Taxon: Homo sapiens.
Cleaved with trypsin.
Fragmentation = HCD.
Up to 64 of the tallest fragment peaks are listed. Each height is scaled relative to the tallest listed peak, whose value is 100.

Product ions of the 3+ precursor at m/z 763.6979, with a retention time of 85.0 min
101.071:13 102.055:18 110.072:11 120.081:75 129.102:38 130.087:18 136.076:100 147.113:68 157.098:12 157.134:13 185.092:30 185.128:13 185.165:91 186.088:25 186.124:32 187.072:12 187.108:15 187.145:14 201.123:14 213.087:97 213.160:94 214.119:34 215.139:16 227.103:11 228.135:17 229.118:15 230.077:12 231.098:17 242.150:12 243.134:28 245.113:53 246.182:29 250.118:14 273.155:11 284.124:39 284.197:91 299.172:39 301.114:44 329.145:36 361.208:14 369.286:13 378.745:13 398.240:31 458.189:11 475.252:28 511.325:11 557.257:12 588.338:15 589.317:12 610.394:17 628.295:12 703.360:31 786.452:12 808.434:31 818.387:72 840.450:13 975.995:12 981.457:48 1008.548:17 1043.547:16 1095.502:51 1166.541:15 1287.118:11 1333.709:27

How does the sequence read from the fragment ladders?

The neutral mass calculated from the precursor m/z 763.6979 and charge 3+ is 2288.072 Da.

We read the y series from the C-terminus, starting from water plus a proton (19.018):
y1 147.113: +128.095 = K
y2 246.182: +99.069 = V
y3 361.208: +115.026 = D
y4 475.252: +114.044 = N
y5 588.338: +113.086 = L/I
y6 703.360: +115.022 = D
y7 818.387: +115.027 = a mass that would fit D
y8 981.457: +163.070 = Y
y9 1095.502: +114.045 = N
y10 1166.541: +71.039 = A
Delta (MH+ - last y): 1122.54 = a gap, left open

b-ion ladder, read starting at the N-terminus, from a single proton (1.007):
b2 213.160: +212.153 = maybe L/I + V; order not shown
b3 284.197: +71.037 = A
b5 511.325: +227.128 = maybe A + R, or L/I + N, or Q + V; order not shown
b6 610.394: +99.069 = V
b8 840.450: +230.056 = a mass that would fit D + D

Joining the ladders at b 840.450 and y 1166.541: 283.10 = a gap, left open

Combined: {212.153}A{227.128}V{230.056}{283.10}ANY{115.027}DLNDVK. These steps give only the mass of each gap. Read L as L or I.

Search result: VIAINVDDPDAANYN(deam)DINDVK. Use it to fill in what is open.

VI accounts for the 212.153 gap (calc. 212.152).
IN accounts for the 227.128 gap (calc. 227.127).
DD accounts for the 230.056 gap (calc. 230.054).
PDA accounts for the 283.10 gap (calc. 283.117).
N(deam) accounts for the 115.027 gap (calc. 115.027).
The peptide's calculated mass is 2288.081 Da.

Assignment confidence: 0.99
Matched peaks: 129.102 y(1)-18, 130.087 y(1)-17, 136.076 immonium Y, 147.113 y(1), 157.134 int. IA-28, 185.092 int. DP-28, 185.128 int. IA, 185.165 a(2), 186.088 int. AN, 186.124 int. NV-28, 187.072 int. DA, 201.123 int. DI-28, 213.087 int. DP, 213.160 b(2), 214.119 int. NV, 228.135 int. IN, 229.118 int. DI, 230.077 int. ND, 246.182 y(2), 284.124 int. PDA, 284.197 b(3), 299.172 int. AIN, 329.145 int. NVD, 361.208 y(3), 398.240 int. AINV, 458.189 int. N(deam)DIN, 475.252 y(4), 511.325 b(5), 588.338 y(5), 610.394 b(6), 703.360 y(6), 818.387 y(7), 840.450 b(8), 981.457 y(8), 1095.502 y(9), 1166.541 y(10)